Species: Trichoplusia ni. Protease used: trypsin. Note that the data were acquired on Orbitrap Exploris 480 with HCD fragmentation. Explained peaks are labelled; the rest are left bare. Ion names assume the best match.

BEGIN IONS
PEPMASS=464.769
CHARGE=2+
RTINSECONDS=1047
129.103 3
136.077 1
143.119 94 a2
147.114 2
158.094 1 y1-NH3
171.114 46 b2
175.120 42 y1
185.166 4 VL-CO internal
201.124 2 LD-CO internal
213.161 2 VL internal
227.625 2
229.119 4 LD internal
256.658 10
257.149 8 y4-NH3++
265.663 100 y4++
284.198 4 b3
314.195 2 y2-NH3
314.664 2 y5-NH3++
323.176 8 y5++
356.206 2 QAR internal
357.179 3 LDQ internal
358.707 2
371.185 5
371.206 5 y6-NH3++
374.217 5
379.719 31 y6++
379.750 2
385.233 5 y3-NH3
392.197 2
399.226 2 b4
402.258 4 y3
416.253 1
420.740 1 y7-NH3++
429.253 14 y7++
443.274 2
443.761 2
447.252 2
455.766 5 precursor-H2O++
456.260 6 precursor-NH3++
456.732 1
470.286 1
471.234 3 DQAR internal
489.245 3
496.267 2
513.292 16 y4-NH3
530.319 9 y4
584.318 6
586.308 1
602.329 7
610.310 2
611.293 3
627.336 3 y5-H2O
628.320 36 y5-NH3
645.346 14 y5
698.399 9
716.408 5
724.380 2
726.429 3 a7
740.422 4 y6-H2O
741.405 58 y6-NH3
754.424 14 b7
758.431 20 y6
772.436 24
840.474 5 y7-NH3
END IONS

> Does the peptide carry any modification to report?
Modifications to report: none.

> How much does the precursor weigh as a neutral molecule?
Evaluating 2 × (m/z − 1.00728) gives 927.523 Da.

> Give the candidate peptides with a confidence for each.
AVLDQARR [0.99]

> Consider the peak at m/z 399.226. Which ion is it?
Ion b4 is the peak at m/z 399.226: the first 4 residues (AVLD), charge 1+.

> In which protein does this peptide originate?
60S ribosomal protein L4 (LOC113508986, A0A7E5X5U8), residues 342 to 349.

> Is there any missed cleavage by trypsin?
The missed-cleavage count is 1, with no cut after R7.

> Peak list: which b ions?
b2, b3, b4 and b7.